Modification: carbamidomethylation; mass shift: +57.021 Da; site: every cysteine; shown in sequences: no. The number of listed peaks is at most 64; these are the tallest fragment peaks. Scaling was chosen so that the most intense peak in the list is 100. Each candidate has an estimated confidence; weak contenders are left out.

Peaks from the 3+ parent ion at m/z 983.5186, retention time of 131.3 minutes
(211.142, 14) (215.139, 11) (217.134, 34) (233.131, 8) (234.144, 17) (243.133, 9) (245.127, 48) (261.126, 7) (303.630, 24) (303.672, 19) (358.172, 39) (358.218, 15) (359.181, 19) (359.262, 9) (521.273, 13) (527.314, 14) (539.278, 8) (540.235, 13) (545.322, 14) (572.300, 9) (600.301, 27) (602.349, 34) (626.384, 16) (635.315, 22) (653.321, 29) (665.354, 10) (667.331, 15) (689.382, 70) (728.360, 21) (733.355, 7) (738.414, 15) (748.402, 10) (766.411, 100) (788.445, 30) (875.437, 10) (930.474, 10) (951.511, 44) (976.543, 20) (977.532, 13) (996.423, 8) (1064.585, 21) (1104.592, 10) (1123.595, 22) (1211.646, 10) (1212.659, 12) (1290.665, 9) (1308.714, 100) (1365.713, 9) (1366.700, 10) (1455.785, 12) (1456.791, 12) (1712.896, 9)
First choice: VSEHSLLPLM(ox)LEQFPFLYVSGPTLSK
Probability correct: 0.99
Modifications: oxidation on M10
Calculated monoisotopic mass: 2947.5405 Da
Precursor error: -2.2 ppm
Bond coverage: 17 of 25
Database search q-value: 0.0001
From protein: Centrosomal protein of 95 kDa (CEP95, Q96GE4)
Location: 560-585
Taxon: Homo sapiens
Neutral mass: 2947.534 Da
Annotated peaks:
(211.142, 14) [internal LP] (215.139, 11) [internal TL] (217.134, 34) [internal FP-CO] (233.131, 8) [internal LM(ox)-CO] (234.144, 17) [y2] (243.133, 9) [internal LE] (245.127, 48) [internal FP] (261.126, 7) [internal LM(ox)] (303.630, 24) [unassigned] (303.672, 19) [unassigned] (358.172, 39) [unassigned] (358.218, 15) [unassigned] (359.181, 19) [unassigned] (359.262, 9) [unassigned] (521.273, 13) [internal PFLY] (527.314, 14) [y5-H2O] (539.278, 8) [unassigned] (540.235, 13) [b5] (545.322, 14) [y5] (572.300, 9) [unassigned] (600.301, 27) [internal PLM(ox)LE] (602.349, 34) [y6] (626.384, 16) [unassigned] (635.315, 22) [b6-H2O] (653.321, 29) [b6] (665.354, 10) [unassigned] (667.331, 15) [unassigned] (689.382, 70) [y7] (728.360, 21) [internal PLM(ox)LEQ] (733.355, 7) [unassigned] (738.414, 15) [a7] (748.402, 10) [b7-H2O] (766.411, 100) [b7] (788.445, 30) [y8] (875.437, 10) [unassigned] (930.474, 10) [unassigned] (951.511, 44) [y9] (976.543, 20) [b9] (977.532, 13) [prec-H2O+++] (996.423, 8) [unassigned] (1064.585, 21) [y10] (1104.592, 10) [unassigned] (1123.595, 22) [b10] (1211.646, 10) [y11] (1212.659, 12) [y11 13C] (1290.665, 9) [unassigned] (1308.714, 100) [y12] (1365.713, 9) [b12] (1366.700, 10) [unassigned] (1455.785, 12) [y13] (1456.791, 12) [y13 13C] (1712.896, 9) [y15]

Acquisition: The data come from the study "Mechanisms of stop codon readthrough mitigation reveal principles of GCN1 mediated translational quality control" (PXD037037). Species in the dataset: Caenorhabditis elegans and Homo sapiens. Digestion was done with trypsin. Instrument: Q Exactive HF; fragmentation: HCD.